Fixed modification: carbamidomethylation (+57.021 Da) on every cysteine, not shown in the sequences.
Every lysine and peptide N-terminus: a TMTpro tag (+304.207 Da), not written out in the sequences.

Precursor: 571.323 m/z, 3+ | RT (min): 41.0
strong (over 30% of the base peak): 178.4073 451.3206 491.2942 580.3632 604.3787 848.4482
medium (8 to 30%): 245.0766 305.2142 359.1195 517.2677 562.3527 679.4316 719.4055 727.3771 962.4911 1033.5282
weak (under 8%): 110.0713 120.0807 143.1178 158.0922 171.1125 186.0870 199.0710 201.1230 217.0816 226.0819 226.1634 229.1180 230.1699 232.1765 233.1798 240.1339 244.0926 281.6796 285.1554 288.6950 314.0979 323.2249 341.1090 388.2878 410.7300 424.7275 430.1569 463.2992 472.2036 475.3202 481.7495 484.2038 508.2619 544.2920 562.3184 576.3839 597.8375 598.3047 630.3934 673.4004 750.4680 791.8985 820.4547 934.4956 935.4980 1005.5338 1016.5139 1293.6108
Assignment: WLN[Deamidated]ENAVEK
Est. probability: 0.99
Alternatives: none
Modifications: deamidation on N3 | Elemental formula: C65[13C]14H124N14[15N]4O23 | Monoisotopic mass: 1710.9438 Da | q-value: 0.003 | Protein: Adenosylhomocysteinase (AHCY, P23526) | Position in protein: 310-318 | Protein's organism: Homo sapiens
Identified fragments: 580.3632 -> y2+, 604.3787 -> b2+, 451.3206 -> y1+, 491.2942 -> b1+, 848.4482 -> b4+, 679.4316 -> y3+, 719.4055 -> b3+, 962.4911 -> b5+, 1033.5282 -> b6+, 562.3527 -> y2-H2O+, 359.1195 -> internal N[Deamidated]EN, 245.0766 -> internal N[Deamidated]E, 305.2142 -> intact tag, 217.0816 -> internal N[Deamidated]E-CO, 463.2992 -> a1+, 158.0922 -> internal NA-CO, 1005.5338 -> a6+, 229.1180 -> internal LN[Deamidated], 281.6796 -> y2-H2O++, 186.0870 -> internal NA, 430.1569 -> internal N[Deamidated]ENA, 576.3839 -> a2+, 750.4680 -> y4+, 201.1230 -> internal LN[Deamidated]-CO, 143.1178 -> internal AV-CO, 820.4547 -> a4+, 226.0819 -> internal EN-H2O, 226.1634 -> y1++, 472.2036 -> internal LN[Deamidated]EN, 285.1554 -> internal NAV, 935.4980 -> a5+ 13C, 934.4956 -> a5+, 341.1090 -> internal N[Deamidated]EN-H2O, 244.0926 -> internal EN, 171.1125 -> internal AV

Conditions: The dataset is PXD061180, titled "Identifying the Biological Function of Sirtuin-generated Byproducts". This one is from Homo sapiens. Conditions of this sample: strain: HCT116; material: cell lysate; extract: soluble fraction after 48-58 °C heat gradient; multiplexed treatments: water control, O-acetyl-ADP-ribose, ADP-ribose, nicotinamide, NAD, AMP (1 mM each). The proteins were cleaved with trypsin. Recorded with HCD fragmentation (instrument: Orbitrap Fusion Lumos).